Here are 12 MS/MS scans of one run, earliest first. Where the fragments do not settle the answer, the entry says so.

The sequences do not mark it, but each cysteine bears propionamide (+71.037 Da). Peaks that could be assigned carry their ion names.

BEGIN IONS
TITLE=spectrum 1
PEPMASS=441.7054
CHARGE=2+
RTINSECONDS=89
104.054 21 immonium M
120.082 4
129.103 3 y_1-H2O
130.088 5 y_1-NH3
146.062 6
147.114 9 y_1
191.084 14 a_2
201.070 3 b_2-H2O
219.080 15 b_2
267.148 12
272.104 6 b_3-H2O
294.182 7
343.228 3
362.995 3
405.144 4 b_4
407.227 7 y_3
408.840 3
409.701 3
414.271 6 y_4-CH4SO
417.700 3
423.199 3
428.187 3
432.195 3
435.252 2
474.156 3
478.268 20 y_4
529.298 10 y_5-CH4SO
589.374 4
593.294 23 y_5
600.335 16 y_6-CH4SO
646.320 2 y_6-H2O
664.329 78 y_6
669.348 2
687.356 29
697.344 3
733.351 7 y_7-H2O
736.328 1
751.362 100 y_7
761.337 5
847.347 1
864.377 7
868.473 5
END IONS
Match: MSADAM(ox)LK - 99%
Error: -2.7 ppm
Neutral mass: 881.396 Da
Order not fixed by the main ion series: M6-L7

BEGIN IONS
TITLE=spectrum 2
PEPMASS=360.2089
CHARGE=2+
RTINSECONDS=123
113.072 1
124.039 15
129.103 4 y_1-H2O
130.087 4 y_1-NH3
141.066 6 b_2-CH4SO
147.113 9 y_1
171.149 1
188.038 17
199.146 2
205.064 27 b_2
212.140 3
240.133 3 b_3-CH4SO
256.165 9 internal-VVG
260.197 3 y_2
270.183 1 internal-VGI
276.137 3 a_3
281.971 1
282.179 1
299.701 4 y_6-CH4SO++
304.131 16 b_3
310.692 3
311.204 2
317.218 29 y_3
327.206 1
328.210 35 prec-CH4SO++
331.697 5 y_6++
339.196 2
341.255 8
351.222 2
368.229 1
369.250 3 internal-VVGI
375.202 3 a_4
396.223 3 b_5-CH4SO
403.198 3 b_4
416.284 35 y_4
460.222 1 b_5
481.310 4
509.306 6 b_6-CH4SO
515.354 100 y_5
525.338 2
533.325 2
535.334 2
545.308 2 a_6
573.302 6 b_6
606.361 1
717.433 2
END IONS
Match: GM(ox)VVGIK - 99%
Error: -2.1 ppm
Neutral mass: 718.403 Da
Order not fixed by the main ion series: none

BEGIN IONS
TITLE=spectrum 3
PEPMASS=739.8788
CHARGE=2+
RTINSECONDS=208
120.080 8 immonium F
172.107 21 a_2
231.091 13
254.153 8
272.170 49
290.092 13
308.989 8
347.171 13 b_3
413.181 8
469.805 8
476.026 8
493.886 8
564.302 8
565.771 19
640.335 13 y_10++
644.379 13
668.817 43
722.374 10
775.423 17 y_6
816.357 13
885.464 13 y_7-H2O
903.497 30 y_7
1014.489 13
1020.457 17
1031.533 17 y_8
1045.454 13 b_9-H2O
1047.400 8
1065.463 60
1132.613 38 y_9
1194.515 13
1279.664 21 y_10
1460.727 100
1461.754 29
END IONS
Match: QAFTQQTEELKR - 90%
Error: -6.4 ppm
Neutral mass: 1477.743 Da
Order not fixed by the main ion series: Q1-A2, T7-R12

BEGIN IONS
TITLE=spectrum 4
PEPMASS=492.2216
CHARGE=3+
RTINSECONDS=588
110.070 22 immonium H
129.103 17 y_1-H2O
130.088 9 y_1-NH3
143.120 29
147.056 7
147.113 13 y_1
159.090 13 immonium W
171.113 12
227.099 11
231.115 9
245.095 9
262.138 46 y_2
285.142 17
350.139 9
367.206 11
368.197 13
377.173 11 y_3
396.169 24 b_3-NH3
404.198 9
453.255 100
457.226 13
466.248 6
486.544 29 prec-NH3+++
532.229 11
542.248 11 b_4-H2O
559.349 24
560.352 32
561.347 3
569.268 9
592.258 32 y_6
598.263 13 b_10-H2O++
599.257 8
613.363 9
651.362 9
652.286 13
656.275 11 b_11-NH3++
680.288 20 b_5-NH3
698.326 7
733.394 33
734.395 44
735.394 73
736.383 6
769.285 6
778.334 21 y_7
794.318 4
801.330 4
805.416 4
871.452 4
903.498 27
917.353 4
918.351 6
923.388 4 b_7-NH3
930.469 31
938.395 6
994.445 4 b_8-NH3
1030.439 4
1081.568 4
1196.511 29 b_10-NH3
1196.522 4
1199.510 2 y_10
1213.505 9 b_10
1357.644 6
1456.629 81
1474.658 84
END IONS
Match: QFHFHWGASDDK - 99%
Error: +0.3 ppm
Neutral mass: 1473.643 Da
Order not fixed by the main ion series: Q1-F2, H3-H5, G7-S9

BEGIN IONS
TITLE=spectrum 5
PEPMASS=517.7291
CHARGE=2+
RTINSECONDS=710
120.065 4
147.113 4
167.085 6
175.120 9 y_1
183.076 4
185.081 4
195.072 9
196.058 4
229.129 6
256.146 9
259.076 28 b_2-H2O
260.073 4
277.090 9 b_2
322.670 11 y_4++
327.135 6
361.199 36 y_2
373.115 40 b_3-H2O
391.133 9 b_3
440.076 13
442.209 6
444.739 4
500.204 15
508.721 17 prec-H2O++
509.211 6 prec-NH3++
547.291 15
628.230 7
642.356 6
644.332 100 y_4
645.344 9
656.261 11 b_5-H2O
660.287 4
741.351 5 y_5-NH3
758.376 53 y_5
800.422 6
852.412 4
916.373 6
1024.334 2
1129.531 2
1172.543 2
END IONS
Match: EM(ox)NPWWR - 95%
Error: -0.3 ppm
Neutral mass: 1033.444 Da
Order not fixed by the main ion series: E1-M2, P4-W5

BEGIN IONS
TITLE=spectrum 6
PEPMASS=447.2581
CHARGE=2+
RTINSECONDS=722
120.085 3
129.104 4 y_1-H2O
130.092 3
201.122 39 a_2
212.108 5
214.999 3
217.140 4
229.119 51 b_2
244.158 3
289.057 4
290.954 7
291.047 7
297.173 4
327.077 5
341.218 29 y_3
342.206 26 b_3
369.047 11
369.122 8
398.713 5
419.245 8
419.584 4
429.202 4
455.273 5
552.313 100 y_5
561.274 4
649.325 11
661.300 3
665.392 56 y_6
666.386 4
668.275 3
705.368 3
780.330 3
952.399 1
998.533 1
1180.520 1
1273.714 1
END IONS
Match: DLLPNPPK - 80%
Neutral mass: 892.502 Da

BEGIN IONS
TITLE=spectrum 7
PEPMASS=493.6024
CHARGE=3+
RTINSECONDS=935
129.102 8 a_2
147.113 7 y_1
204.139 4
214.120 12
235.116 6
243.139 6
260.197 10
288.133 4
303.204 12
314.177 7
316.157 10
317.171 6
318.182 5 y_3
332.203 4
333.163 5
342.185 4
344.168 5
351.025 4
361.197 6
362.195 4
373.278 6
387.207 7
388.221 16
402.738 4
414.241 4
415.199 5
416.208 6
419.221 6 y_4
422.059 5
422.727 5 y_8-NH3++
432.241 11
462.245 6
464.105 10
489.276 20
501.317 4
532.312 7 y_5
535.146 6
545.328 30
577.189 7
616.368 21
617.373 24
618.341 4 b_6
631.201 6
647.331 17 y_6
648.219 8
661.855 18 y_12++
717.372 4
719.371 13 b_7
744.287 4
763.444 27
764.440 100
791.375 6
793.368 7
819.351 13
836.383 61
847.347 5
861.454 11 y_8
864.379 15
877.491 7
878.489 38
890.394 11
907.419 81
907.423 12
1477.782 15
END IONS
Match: GVPHLNTLDLTGNK - 90%
Error: -2.4 ppm
Neutral mass: 1477.785 Da
Order not fixed by the main ion series: G1-V2, P3-N6, G12-N13

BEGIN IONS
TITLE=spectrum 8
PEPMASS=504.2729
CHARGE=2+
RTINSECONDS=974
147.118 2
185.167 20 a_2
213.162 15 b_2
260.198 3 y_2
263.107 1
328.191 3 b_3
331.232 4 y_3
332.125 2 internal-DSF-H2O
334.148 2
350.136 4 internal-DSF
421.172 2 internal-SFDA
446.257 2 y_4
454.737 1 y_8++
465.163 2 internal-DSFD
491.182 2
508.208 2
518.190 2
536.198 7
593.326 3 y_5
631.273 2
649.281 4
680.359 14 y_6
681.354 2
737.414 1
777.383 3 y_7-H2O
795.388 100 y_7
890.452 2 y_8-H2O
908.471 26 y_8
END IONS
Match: VLDSFDAIK - 99%
Error: -2.2 ppm
Neutral mass: 1006.531 Da
Order not fixed by the main ion series: I8-K9

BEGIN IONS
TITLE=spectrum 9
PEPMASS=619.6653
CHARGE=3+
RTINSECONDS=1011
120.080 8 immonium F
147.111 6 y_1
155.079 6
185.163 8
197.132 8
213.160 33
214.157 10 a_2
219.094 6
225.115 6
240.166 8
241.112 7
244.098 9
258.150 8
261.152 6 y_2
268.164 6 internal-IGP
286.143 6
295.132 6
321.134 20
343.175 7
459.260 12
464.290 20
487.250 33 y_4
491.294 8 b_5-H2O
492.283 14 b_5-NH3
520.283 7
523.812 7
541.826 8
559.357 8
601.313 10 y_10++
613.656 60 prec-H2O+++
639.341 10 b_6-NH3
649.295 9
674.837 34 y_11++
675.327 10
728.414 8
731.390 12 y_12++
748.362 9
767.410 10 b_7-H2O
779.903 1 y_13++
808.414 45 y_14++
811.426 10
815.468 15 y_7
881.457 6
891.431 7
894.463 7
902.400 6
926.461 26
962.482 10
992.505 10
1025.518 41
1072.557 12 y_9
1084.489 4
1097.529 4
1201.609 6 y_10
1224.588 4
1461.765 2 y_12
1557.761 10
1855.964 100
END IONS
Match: QIGPIFEEQSLKPENK - 99%
Error: +3.3 ppm
Neutral mass: 1855.974 Da
Order not fixed by the main ion series: Q1-I2, E8-Q9, S10-K12, P13-E14

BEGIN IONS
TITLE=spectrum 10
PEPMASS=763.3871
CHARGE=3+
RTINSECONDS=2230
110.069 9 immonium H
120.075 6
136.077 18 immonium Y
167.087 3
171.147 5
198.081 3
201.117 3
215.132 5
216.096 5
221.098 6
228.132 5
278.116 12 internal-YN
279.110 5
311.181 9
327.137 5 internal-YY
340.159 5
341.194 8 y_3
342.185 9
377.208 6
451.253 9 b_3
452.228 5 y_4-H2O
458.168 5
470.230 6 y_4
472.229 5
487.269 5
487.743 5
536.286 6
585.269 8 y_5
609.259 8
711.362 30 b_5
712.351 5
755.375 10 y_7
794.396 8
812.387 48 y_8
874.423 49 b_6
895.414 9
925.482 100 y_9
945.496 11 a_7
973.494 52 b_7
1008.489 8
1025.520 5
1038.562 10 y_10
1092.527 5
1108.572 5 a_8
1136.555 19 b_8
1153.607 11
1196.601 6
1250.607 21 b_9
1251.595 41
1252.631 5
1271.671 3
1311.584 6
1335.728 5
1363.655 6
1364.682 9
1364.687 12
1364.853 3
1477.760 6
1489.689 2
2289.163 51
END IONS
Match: RFFPYYVYNIIGGLDEHGK - 99%
Error: -1.4 ppm
Neutral mass: 2287.139 Da
Order not fixed by the main ion series: R1-F3, P4-Y5, G13-L14, H17-K19

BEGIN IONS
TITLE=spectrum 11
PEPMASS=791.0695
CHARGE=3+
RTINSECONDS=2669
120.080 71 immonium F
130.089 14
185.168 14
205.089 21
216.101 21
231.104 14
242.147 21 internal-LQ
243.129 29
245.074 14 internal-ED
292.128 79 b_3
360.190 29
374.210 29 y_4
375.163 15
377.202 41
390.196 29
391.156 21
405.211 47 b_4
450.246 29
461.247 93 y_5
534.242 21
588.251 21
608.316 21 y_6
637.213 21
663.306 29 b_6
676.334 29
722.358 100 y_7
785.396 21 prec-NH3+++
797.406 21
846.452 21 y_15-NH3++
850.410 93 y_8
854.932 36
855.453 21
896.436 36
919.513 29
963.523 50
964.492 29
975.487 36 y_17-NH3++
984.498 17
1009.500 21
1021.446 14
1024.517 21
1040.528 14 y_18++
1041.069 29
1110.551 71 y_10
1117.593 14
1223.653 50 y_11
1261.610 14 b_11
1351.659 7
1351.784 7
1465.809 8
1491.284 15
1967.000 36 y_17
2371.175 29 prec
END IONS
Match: SGFIEEDELKLFLQNFSAGAR - 99%
Error: +0.5 ppm
Neutral mass: 2370.187 Da
Order not fixed by the main ion series: S1-F3, D7-K10, F12-L13, A18-R21

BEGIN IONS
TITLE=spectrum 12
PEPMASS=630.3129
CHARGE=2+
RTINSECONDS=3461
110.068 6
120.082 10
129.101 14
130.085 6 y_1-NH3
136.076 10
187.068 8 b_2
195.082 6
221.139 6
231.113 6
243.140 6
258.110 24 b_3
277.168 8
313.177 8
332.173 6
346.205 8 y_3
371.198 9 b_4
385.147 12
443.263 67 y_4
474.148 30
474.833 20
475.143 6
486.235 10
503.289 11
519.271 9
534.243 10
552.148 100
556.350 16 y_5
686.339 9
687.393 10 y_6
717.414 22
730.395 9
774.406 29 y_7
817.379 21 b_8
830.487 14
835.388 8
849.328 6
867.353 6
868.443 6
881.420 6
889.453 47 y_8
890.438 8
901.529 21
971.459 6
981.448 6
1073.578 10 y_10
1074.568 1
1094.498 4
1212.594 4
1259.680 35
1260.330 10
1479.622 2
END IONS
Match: GEAIDSMIPAQK - 90%
Error: -9.1 ppm
Neutral mass: 1258.611 Da
Order not fixed by the main ion series: G1-E2, A10-K12

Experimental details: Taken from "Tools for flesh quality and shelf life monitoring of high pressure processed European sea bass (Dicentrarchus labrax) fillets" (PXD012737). The material is from Dicentrarchus labrax. The study tests how high pressure processing (600 MPa, 25 °C, 5 min) affects the quality and shelf life of European sea bass fillets stored at 2 °C, compared with unprocessed control fillets. Label-free SWATH-MS proteomics was run on pooled myofibrillar and sarcoplasmic protein extracts from control and processed fillets after short-term and long-term storage. The sample: run type: pooled QC. The digesting enzyme was trypsin. Instrument = TripleTOF 5600.